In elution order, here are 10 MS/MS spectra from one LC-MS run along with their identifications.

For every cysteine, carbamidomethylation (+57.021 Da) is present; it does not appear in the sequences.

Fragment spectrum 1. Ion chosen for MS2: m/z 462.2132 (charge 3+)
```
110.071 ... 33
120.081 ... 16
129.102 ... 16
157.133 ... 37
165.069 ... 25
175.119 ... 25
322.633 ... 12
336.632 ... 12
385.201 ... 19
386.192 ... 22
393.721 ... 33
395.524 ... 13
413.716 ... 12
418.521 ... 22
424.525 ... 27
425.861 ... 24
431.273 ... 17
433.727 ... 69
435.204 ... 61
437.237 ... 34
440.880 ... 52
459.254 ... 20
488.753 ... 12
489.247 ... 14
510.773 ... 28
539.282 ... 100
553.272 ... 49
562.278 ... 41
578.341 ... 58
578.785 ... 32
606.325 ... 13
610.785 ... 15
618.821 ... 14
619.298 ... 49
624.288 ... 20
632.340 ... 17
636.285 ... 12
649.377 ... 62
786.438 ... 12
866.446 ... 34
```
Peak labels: 175.119 [y1]; 431.273 [y3]; 578.341 [y4]; 649.377 [y5]; 786.438 [y6]; 393.721 [y6²⁺]; 437.237 [y7²⁺]; 510.773 [y8²⁺]; 539.282 [y9²⁺]; 619.298 [y10²⁺]; 610.785 [y10-NH3²⁺]; 440.880 [parent-CH4SO³⁺]; 110.071 [immonium H]; 120.081 [immonium F]
Ranked matches:
1. M(ox)CGFSHAFQKR 99%
Formula: C59H89N19O16S2

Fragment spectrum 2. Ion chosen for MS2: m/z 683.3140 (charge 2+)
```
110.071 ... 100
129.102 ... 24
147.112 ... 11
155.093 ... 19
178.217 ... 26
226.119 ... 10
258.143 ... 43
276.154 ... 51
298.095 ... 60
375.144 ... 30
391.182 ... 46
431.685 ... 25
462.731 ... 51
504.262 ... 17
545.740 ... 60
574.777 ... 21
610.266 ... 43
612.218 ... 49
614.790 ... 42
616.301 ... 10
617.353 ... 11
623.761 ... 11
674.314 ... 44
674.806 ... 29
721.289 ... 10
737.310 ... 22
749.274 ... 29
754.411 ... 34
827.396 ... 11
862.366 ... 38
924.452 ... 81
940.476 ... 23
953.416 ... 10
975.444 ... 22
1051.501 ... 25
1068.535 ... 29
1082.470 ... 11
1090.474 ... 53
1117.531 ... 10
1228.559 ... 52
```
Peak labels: 147.112 [y1]; 276.154 [y2]; 391.182 [y3]; 504.262 [y4]; 617.353 [y5]; 754.411 [y6]; 940.476 [y8]; 1068.535 [y9]; 1228.559 [y10]; 614.790 [y10²⁺]; 298.095 [b2]; 612.218 [b5]; 749.274 [b6]; 375.144 [b6²⁺]; 862.366 [b7]; 431.685 [b7²⁺]; 975.444 [b8]; 1090.474 [b9]; 545.740 [b9²⁺]; 610.266 [b10²⁺]; 129.102 [y1-H2O]; 258.143 [y2-H2O]; 1051.501 [y9-NH3]; 721.289 [a6]; 674.314 [parent-H2O²⁺]; 674.806 [parent-NH3²⁺]; 110.071 [immonium H]
Ranked matches:
1. HCQADHLLDEK 99%
Formula: C56H88N18O20S

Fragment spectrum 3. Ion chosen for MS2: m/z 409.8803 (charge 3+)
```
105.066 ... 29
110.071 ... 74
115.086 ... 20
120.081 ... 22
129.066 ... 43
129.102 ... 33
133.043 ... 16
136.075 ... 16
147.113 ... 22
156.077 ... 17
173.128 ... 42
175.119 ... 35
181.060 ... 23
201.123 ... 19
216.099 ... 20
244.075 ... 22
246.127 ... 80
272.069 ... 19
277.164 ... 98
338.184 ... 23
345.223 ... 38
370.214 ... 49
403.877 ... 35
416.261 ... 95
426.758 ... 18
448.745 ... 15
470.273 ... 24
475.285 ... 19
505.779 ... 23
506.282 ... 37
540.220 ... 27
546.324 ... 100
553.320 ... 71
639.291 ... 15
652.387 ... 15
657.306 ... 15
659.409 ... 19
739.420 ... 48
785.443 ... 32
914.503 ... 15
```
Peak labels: 175.119 [y1]; 345.223 [y3]; 416.261 [y4]; 553.320 [y5]; 277.164 [y5²⁺]; 652.387 [y6]; 739.420 [y7]; 370.214 [y7²⁺]; 426.758 [y8²⁺]; 470.273 [y9²⁺]; 272.069 [b2-NH3]; 657.306 [b6-H2O]; 403.877 [parent-H2O³⁺]; 129.066 [int. AG]; 173.128 [int. SL-CO]; 201.123 [int. SL]; 110.071 [immonium H]; 133.043 [immonium C(cam)]
Ranked matches:
1. QCSLSVHAGIR 99%
Formula: C50H86N18O16S

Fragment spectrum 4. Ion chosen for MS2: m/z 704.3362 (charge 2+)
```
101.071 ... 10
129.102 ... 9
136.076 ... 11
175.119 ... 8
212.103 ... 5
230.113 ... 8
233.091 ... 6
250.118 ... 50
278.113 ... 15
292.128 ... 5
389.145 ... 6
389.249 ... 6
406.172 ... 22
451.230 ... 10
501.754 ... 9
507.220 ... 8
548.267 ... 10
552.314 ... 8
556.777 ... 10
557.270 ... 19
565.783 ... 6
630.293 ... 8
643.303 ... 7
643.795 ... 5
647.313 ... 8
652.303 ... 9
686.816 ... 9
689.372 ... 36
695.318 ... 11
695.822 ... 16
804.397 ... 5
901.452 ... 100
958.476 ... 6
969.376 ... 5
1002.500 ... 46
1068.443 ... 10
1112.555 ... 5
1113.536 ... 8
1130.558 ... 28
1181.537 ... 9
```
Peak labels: 175.119 [y1]; 389.249 [y3]; 552.314 [y4]; 689.372 [y5]; 804.397 [y6]; 901.452 [y7]; 451.230 [y7²⁺]; 1002.500 [y8]; 501.754 [y8²⁺]; 1130.558 [y9]; 565.783 [y9²⁺]; 647.313 [y10²⁺]; 278.113 [b2]; 406.172 [b3]; 507.220 [b4]; 1112.555 [y9-H2O]; 1113.536 [y9-NH3]; 556.777 [y9-H2O²⁺]; 557.270 [y9-NH3²⁺]; 389.145 [b3-NH3]; 250.118 [a2]; 695.822 [parent-NH3²⁺]; 212.103 [int. QT-H2O]; 230.113 [int. QT]; 292.128 [int. YQ]; 101.071 [immonium Q]; 136.076 [immonium Y]
Ranked matches:
1. NYQTPDHYTLR 99%
Formula: C62H90N18O20

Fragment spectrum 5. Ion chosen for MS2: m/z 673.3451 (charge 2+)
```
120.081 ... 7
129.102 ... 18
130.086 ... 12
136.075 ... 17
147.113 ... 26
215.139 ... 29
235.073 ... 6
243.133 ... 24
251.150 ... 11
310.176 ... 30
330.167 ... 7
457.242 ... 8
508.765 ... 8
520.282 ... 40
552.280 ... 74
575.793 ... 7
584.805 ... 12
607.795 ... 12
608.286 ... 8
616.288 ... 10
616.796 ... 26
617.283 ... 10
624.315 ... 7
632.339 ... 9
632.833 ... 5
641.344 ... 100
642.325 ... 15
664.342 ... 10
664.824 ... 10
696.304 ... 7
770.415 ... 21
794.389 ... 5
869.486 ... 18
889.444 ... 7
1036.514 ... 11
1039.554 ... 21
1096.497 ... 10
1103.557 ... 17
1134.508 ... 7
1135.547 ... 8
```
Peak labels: 147.113 [y1]; 310.176 [y2]; 457.242 [y3]; 642.325 [y5]; 770.415 [y6]; 869.486 [y7]; 508.765 [y8²⁺]; 1103.557 [y9]; 552.280 [y9²⁺]; 616.796 [y10²⁺]; 243.133 [b2]; 330.167 [b3]; 889.444 [b8]; 1036.514 [b9]; 129.102 [y1-H2O]; 130.086 [y1-NH3]; 1039.554 [y9-CH4SO]; 520.282 [y9-CH4SO²⁺]; 584.805 [y10-CH4SO²⁺]; 607.795 [y10-H2O²⁺]; 608.286 [y10-NH3²⁺]; 215.139 [a2]; 641.344 [parent-CH4SO²⁺]; 664.342 [parent-H2O²⁺]; 664.824 [parent-NH3²⁺]; 235.073 [int. SM(ox)]; 120.081 [immonium F]; 136.075 [immonium Y]
Ranked matches:
1. LESM(ox)VKNAFYK 99%
Formula: C61H96N14O18S

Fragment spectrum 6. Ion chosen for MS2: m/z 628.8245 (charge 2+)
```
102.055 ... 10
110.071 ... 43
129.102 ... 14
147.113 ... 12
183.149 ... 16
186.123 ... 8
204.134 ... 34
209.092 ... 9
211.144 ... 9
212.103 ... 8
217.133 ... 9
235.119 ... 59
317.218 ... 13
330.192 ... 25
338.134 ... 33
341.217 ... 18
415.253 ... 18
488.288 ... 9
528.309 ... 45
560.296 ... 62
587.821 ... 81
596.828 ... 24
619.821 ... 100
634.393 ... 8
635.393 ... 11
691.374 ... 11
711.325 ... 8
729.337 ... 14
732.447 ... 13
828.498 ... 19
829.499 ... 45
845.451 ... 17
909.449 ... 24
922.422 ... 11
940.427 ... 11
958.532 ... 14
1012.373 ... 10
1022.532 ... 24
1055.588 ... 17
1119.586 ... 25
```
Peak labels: 147.113 [y1]; 204.134 [y2]; 317.218 [y3]; 528.309 [y5]; 691.374 [y6]; 909.449 [y8]; 1022.532 [y9]; 1119.586 [y10]; 560.296 [y10²⁺]; 235.119 [b2]; 729.337 [b6]; 940.427 [b8]; 129.102 [y1-H2O]; 186.123 [y2-H2O]; 845.451 [y8-CH4SO]; 958.532 [y9-CH4SO]; 1055.588 [y10-CH4SO]; 330.192 [b3-H2O]; 711.325 [b6-H2O]; 922.422 [b8-H2O]; 596.828 [parent-CH4SO²⁺]; 619.821 [parent-H2O²⁺]; 183.149 [int. PL-CO]; 211.144 [int. PL]; 212.103 [int. PN]; 110.071 [immonium H]
Ranked matches:
1. HPLAM(ox)YPNLGK 99%
Formula: C57H89N15O15S

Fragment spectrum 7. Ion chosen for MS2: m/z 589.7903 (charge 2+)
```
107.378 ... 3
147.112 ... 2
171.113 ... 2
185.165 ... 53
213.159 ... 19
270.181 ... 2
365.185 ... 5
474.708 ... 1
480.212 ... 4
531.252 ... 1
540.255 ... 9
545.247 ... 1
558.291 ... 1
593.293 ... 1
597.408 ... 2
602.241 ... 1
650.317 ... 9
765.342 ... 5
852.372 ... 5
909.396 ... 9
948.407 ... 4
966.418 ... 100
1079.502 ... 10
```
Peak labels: 147.112 [y1]; 365.185 [y3]; 480.212 [y4]; 593.293 [y5]; 650.317 [y6]; 765.342 [y7]; 852.372 [y8]; 909.396 [y9]; 966.418 [y10]; 1079.502 [y11]; 540.255 [y11²⁺]; 213.159 [b2]; 270.181 [b3]; 948.407 [y10-H2O]; 474.708 [y10-H2O²⁺]; 531.252 [y11-H2O²⁺]; 185.165 [a2]; 171.113 [int. LG]
Ranked matches:
1. VLGGSDGLDSMK 99%
Formula: C48H83N13O19S

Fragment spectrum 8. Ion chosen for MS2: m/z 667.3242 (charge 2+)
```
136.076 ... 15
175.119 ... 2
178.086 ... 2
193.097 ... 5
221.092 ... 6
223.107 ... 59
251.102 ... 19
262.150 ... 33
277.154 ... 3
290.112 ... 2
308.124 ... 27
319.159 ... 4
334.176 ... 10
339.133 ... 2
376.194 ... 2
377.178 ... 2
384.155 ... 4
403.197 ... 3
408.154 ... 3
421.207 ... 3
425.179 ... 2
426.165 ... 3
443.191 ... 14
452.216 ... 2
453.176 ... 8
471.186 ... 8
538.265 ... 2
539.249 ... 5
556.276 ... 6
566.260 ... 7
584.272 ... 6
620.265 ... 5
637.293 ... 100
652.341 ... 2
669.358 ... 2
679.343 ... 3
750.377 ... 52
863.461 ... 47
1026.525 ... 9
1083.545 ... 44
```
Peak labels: 175.119 [y1]; 262.150 [y2]; 377.178 [y3]; 637.293 [y5]; 750.377 [y6]; 863.461 [y7]; 1026.525 [y8]; 1083.545 [y9]; 251.102 [b2]; 308.124 [b3]; 471.186 [b4]; 584.272 [b5]; 620.265 [y5-NH3]; 290.112 [b3-H2O]; 453.176 [b4-H2O]; 566.260 [b5-H2O]; 679.343 [b6-H2O]; 223.107 [a2]; 443.191 [a4]; 556.276 [a5]; 193.097 [int. YG-CO]; 221.092 [int. YG]; 277.154 [int. YL]; 334.176 [int. GYL]; 384.155 [int. YGY]; 136.076 [immonium Y]
Ranked matches:
1. SYGYLLPYDSR 99%
Formula: C62H88N14O19

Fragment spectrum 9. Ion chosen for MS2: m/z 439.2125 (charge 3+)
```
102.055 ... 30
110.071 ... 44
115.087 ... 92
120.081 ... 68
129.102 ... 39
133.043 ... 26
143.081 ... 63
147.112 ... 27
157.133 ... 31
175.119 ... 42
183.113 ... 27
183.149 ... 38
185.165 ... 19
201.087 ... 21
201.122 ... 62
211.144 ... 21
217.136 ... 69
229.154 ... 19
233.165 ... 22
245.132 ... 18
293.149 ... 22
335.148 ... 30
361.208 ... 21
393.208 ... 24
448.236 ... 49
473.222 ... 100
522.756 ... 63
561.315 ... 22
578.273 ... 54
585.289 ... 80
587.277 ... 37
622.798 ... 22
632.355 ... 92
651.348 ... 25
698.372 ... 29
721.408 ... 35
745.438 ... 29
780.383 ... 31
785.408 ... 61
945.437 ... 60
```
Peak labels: 175.119 [y1]; 335.148 [y2]; 448.236 [y3]; 585.289 [y4]; 293.149 [y4²⁺]; 698.372 [y5]; 785.408 [y6]; 393.208 [y6²⁺]; 945.437 [y7]; 473.222 [y7²⁺]; 522.756 [y8²⁺]; 587.277 [y9²⁺]; 622.798 [y10²⁺]; 143.081 [b2]; 578.273 [y9-H2O²⁺]; 115.087 [a2]; 183.113 [int. SL-H2O]; 201.087 [int. AE]; 201.122 [int. SL]; 102.055 [immonium E]; 110.071 [immonium H]; 133.043 [immonium C(cam)]
Ranked matches:
1. AAEVCSLHLCR 99%
Formula: C53H90N18O17S2

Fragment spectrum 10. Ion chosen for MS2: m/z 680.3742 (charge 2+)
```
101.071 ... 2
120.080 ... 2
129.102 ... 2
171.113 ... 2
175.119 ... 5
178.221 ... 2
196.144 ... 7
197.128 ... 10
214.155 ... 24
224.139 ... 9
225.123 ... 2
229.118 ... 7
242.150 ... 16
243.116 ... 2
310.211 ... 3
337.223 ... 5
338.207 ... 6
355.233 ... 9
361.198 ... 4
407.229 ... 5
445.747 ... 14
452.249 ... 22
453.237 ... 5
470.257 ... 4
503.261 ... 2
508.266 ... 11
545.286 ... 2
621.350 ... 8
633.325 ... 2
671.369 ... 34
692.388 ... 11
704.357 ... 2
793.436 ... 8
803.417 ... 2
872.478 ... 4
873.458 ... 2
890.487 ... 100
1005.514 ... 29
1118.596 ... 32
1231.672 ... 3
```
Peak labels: 175.119 [y1]; 361.198 [y2]; 508.266 [y3]; 621.350 [y4]; 692.388 [y5]; 793.436 [y6]; 890.487 [y7]; 445.747 [y7²⁺]; 1005.514 [y8]; 503.261 [y8²⁺]; 1118.596 [y9]; 1231.672 [y10]; 242.150 [b2]; 355.233 [b3]; 470.257 [b4]; 872.478 [y7-H2O]; 873.458 [y7-NH3]; 224.139 [b2-H2O]; 225.123 [b2-NH3]; 337.223 [b3-H2O]; 338.207 [b3-NH3]; 452.249 [b4-H2O]; 453.237 [b4-NH3]; 101.071 [a1]; 214.155 [a2]; 671.369 [parent-H2O²⁺]; 229.118 [int. LD]; 120.080 [immonium F]
Ranked matches:
1. QLLDPTAIFWR 99%
Formula: C65H98N16O16

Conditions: Recorded for this sample: run type: standard; material: synthetic tryptic peptide pool. The spectra come from Orbitrap Fusion ETD, and fragmentation was by HCD. The peptides are synthetic standards.